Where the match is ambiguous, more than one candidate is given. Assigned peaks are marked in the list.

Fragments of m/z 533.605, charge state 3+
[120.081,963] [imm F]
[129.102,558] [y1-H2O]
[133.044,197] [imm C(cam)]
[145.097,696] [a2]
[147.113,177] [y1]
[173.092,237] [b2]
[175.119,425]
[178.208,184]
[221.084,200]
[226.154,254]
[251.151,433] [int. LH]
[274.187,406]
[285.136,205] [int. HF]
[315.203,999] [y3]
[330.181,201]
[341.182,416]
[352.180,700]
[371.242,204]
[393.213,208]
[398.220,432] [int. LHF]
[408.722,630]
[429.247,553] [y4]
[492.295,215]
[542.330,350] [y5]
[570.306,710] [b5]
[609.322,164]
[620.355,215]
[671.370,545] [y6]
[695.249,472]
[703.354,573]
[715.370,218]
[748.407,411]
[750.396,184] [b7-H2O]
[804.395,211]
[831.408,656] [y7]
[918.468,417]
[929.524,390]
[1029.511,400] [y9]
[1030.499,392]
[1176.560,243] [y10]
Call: TALHFPTC[+57.0215]EINPAK
Match probability: 99%
PTMs: carbamidomethylation on C8
Elemental formula: C71H111N19O21S
Calculated mass: 1597.7923 Da
Matched intensity: 53%
Bonds covered: 9 of 13
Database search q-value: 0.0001
Protein: 8-oxo-dGDP phosphatase NUDT18 (LOC113498300, A0A7E5W0C6)
Protein positions: 233-246
Neutral mass: 1597.793 Da
Stretches of unproven order: T1-A2, L3-H4, P6-T7, P12-A13

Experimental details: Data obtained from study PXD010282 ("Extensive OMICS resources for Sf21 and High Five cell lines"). Species listed for the study: Spodoptera frugiperda and Trichoplusia ni. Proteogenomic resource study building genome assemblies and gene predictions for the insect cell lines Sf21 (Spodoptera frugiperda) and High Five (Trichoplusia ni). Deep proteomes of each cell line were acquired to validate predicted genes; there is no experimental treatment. Sample conditions: strain: High Five; material: cells; extract: tryptic peptides, high pH reversed-phase prefractionated; method: MaxQuant Andromeda peak list, HCD FTMS. Cleavage enzyme: trypsin. Multiply charged fragments may be listed at their singly charged m/z, since the data were charge-deconvoluted.